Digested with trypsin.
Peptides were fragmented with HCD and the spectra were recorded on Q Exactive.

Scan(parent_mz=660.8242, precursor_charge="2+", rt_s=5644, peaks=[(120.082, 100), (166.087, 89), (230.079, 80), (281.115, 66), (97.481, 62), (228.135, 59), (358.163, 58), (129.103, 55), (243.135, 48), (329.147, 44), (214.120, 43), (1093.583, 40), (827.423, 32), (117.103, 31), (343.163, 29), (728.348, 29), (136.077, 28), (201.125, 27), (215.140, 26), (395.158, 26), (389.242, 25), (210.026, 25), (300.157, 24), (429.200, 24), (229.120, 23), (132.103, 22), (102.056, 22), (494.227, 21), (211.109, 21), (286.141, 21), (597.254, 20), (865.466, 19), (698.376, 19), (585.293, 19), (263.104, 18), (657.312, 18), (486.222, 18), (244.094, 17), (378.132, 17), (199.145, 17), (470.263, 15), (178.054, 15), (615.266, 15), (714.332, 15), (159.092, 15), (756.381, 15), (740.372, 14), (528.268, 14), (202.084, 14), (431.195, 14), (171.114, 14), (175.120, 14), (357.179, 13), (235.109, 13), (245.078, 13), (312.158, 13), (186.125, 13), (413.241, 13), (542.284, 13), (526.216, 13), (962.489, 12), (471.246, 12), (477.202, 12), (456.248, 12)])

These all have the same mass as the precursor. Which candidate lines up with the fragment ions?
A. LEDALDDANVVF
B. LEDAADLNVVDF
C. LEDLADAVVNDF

Answer: C, LEDLADAVVNDF.

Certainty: 99%
Identified fragments: y(1) at 166.087 | y(2) at 281.115 | y(3) at 395.158 | y(4) at 494.227 | b(2) at 243.135 | b(3) at 358.163 | b(4) at 471.246 | b(5) at 542.284 | b(6) at 657.312 | b(7) at 728.348 | b(8) at 827.423 | y(2)-H2O at 263.104 | y(3)-NH3 at 378.132 | y(4)-NH3 at 477.202 | a(2) at 215.140 | DAV internal at 286.141 | DLA internal at 300.157 | VND internal at 329.147 | ADAV internal at 357.179 | EDLA internal at 429.200 | immonium E at 102.056 | immonium F at 120.082